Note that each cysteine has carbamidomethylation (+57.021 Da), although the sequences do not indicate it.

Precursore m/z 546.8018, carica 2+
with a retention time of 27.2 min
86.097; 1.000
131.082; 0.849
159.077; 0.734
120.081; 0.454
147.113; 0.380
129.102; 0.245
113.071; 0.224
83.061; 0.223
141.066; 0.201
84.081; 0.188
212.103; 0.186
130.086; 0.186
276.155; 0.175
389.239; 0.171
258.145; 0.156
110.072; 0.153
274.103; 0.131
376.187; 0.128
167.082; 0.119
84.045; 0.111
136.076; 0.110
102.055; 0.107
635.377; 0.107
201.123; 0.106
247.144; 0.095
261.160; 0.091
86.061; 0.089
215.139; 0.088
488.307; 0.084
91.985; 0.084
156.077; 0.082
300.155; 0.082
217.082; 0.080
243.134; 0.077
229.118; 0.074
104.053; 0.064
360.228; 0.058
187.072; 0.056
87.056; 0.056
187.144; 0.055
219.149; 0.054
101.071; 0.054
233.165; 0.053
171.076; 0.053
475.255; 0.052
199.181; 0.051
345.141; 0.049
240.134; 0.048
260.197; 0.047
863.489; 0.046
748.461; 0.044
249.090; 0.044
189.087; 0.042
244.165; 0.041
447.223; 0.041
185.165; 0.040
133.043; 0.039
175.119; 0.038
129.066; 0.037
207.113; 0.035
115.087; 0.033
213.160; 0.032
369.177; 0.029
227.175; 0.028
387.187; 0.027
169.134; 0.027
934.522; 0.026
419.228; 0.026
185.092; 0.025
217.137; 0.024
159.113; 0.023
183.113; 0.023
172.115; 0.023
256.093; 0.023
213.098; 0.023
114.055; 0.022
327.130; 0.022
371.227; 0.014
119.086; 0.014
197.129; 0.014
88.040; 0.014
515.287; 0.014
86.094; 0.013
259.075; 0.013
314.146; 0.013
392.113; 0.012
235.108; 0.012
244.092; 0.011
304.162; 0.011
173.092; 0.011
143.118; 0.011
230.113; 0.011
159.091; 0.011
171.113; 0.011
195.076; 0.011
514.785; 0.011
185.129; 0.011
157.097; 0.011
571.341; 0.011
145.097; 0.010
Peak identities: 147.11: y1 +K | 276.16: y2 +E | 389.24: y3 +I | 488.31: y4 +V | 635.38: y5 +F | 748.46: y6 +L | 863.49: y7 +D | 934.52: y8 +A | 159.08: b2 +AS | 230.11: b3 +A | 345.14: b4 +D | 129.10: y1-18 | 130.09: y1-17 | 258.15: y2-18 | 371.23: y3-18 | 141.07: b2-18 | 212.10: b3-18 | 327.13: b4-18 | 131.08: a2 | 185.17: internal VI-28 | 187.07: internal AD | 201.12: internal DL-28 | 213.16: internal VI | 215.14: internal IE-28 | 219.15: internal FV-28 | 229.12: internal DL | 233.17: internal LF-28 | 243.13: internal IE | 247.14: internal FV | 256.09: internal SAD-18 | 261.16: internal LF | 274.10: internal SAD | 300.16: internal ADL | 360.23: internal LFV | 376.19: internal DLF | 387.19: internal SADL | 447.22: internal ADLF | 475.26: internal DLFV | 84.05: imm(E-18) | 84.08: imm(K-17) | 86.10: imm(L/I) | 88.04: imm(D) | 102.06: imm(E) | 120.08: imm(F)
Best hit: ASADLFVIEK
Conf.: 99%
Modifications: none | Calculated mass: 1091.5863 Da | Cleavages seen: 8 of 9 | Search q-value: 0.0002 | Neutral mass: 1091.589 Da | Order not shown by the fragments: A1-S2

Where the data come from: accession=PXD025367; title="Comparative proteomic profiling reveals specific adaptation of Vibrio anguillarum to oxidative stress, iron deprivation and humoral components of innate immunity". Conditions of this sample: organism: Vibrio anguillarum. Enzyme: trypsin. The instrument in this experiment was Q Exactive; ions were fragmented by HCD.